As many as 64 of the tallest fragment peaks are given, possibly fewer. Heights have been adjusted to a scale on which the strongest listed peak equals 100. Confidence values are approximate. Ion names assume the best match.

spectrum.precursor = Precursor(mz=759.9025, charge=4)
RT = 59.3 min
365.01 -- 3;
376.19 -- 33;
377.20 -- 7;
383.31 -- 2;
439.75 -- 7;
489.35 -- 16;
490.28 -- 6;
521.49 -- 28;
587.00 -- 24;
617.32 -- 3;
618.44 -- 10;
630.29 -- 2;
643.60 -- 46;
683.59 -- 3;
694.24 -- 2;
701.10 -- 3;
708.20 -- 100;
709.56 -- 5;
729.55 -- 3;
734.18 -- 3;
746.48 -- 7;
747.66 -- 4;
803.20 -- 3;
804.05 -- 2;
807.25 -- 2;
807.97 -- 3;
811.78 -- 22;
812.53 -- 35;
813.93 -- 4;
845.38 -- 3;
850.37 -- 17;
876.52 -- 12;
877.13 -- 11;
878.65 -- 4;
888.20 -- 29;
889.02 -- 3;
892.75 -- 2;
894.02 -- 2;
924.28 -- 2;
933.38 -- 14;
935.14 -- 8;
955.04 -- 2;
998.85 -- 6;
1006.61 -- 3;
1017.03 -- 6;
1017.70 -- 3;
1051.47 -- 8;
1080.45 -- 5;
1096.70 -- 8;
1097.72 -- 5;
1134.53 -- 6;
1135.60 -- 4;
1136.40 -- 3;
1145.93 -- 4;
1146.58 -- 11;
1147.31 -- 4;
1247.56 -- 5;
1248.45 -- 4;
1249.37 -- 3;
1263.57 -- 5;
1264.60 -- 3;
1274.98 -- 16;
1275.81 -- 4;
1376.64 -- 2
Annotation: y1 +K[TMT6plex] 376.19 | y2 +L 489.35 | y3 +Q[Deamidated] 618.44 | y4 +Q 746.48 | y11²⁺ 811.78 | y12²⁺ +E 876.52 | y13²⁺ +I 933.38 | b6 878.65 | b7²⁺ +Y 521.49 | b8²⁺ +M 587.00 | b9²⁺ +I 643.60 | b10²⁺ +E 708.20 | b14²⁺ 935.14 | b16²⁺ +YC[Carbamidomethyl] 1096.70 | b19²⁺ +VQQ[Deamidated] 1274.98 | y1+i 377.20 | y2+i 490.28 | y4+i 747.66
Rank 1: [TMT6plex]-HGLEVIYMIEPIDEYC[Carbamidomethyl]VQQ[Deamidated]LK[TMT6plex] (moderate, 80%); [TMT6plex]-HGLEVIYMIEPIDEYC[Carbamidomethyl]VQ[Deamidated]QLK[TMT6plex] (very low, 20%)
Same sequence; the site is what is uncertain.
Precursor neutral mass: 3035.581 Da

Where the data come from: The analysed material came from Homo sapiens. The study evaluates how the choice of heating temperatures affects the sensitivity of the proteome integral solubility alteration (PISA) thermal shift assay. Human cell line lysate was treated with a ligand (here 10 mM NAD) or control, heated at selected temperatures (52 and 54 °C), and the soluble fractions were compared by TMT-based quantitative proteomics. Conditions of this sample: material: cell line lysate. The protease used was trypsin. Spectra from Orbitrap Fusion, fragmentation method CID. Fragments were measured at unit resolution, so match them within 0.5 m/z.